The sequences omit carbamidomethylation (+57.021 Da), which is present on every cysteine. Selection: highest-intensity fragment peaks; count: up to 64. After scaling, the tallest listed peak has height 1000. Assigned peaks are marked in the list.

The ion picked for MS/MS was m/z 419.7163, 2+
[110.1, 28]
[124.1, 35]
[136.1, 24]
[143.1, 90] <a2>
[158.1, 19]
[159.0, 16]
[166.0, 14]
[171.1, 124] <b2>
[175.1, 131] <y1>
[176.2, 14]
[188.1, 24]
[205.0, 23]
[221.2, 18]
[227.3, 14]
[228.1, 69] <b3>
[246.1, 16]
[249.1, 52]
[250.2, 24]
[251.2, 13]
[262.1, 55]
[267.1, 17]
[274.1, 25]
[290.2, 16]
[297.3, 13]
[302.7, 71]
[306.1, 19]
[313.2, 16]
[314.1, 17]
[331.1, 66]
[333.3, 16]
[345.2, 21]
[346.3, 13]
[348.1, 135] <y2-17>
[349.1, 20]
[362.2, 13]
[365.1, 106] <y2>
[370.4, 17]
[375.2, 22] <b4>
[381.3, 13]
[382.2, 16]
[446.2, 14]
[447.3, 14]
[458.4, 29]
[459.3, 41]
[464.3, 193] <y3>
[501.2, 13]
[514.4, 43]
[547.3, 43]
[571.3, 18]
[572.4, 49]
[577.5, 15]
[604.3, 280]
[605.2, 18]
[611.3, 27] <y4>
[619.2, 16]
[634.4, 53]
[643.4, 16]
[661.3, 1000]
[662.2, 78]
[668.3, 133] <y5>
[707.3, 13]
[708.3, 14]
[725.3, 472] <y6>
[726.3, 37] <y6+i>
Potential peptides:
1. LGGM[Oxidation]VW[Trp->Kynurenin]R (confidence 90%)
Mods: oxidation on M4 and oxidation to kynurenine on W6
Molecular formula: C36H59N11O10S
Calculated mass: 837.4167 Da
Error: +1.6 ppm
Matched intensity: 38%
Backbone bonds with an ion: 6 of 6
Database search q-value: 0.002
Measured neutral mass: 837.418 Da
Stretches of unproven order: none

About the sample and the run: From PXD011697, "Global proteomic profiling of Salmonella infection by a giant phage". The sample was taken from Salmonella phage SPN3US. Sample details: material: cells; medium: M9CA medium with glucose. Digestion enzyme: trypsin. Source instrument: Orbitrap Fusion Lumos. Low-resolution MS/MS; allow 0.5 m/z on fragment masses.